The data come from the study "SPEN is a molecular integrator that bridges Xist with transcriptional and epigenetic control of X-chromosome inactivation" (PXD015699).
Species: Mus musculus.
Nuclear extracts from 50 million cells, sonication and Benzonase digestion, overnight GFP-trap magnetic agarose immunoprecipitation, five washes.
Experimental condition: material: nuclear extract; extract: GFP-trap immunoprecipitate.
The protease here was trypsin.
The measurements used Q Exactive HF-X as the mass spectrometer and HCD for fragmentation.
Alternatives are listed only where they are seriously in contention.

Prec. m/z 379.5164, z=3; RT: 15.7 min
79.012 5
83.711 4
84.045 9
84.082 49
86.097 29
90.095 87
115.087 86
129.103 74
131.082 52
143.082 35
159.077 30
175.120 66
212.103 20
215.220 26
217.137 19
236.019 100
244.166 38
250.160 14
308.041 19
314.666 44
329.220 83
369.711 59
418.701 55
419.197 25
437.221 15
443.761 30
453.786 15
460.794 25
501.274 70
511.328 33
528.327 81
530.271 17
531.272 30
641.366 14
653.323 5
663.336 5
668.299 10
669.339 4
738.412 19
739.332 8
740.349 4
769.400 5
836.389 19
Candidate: AASAPAKES[Phospho]PK [0.98]
PTMs: phosphorylation on S9 | Formula: C45H78N13O19P | Theoretical neutral mass: 1135.5275 Da | Mass error: -0.1 ppm | Backbone bonds with an ion: 5 of 10 | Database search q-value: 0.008 | Protein's organism: Mus musculus | Observed mass: 1135.527 Da | Residues the ladder does not order: S3-A4, K7-S9, P10-K11
Peak identities:
- 84.045: Imm-E-H2O
- 84.082: Imm-K-NH3
- 115.087: a2
- 129.103: y1-H2O
- 143.082: b2
- 212.103: b3-H2O
- 244.166: y2
- 369.711: y7-H3PO4²⁺
- 418.701: y7²⁺
- 641.366: y6-H3PO4
- 668.299: y5
- 738.412: y7-H3PO4
- 739.332: y6
- 836.389: y7